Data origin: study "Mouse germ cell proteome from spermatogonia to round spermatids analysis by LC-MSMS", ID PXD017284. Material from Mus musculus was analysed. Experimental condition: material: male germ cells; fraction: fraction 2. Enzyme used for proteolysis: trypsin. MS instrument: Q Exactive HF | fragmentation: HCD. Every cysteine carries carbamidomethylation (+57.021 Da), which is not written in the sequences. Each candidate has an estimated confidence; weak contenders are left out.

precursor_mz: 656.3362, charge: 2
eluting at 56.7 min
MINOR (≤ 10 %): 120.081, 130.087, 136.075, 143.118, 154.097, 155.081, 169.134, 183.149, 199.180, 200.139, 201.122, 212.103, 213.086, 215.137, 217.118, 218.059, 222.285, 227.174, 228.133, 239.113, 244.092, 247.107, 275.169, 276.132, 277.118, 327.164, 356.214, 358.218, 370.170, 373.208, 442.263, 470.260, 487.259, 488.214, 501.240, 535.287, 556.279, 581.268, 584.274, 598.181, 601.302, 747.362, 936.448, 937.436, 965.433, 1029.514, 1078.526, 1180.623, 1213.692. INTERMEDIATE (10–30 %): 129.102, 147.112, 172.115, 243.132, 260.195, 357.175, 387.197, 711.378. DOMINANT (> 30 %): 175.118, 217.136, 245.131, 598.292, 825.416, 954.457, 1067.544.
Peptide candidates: {"MILENIPNPDR": "99%"}
Modified residues: none
Elemental formula: C56H94N16O18S
Calculated mass: 1310.6653 Da
Cleavages seen: 9 of 10
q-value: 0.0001
Species: Mus musculus
Neutral mass: 1310.658 Da
Order taken from the database: P9-D10
Peak identities:
| m/z | ion |
|---|---|
| 217.14 | a2 |
| 598.29 | y5 |
| 1067.54 | y9 |
| 245.13 | b2 |
| 825.42 | y7 |
| 175.12 | y1 |
| 954.46 | y8 |
| 357.18 | internal LEN |
| 243.13 | internal LE |
| 711.38 | y6 |
| 387.20 | y3 |
| 581.27 | y5-NH3 |
| 370.17 | y3-NH3 |
| 358.22 | b3 |
| 215.14 | internal LE-CO |
| 200.14 | internal NI-CO |
| 228.13 | internal NI |
| 212.10 | internal PN |
| 1180.62 | y10 |
| 470.26 | internal ILEN |
| 227.17 | internal IL |
| 199.18 | internal IL-CO |
| 501.24 | y4 |
| 213.09 | internal PD |
| 584.27 | b5-NH3 |
| 244.09 | internal EN |
| 601.30 | b5 |
| 937.44 | y8-NH3 |
| 356.21 | internal ILE |
| 936.45 | y8-H2O |
| 487.26 | b4 |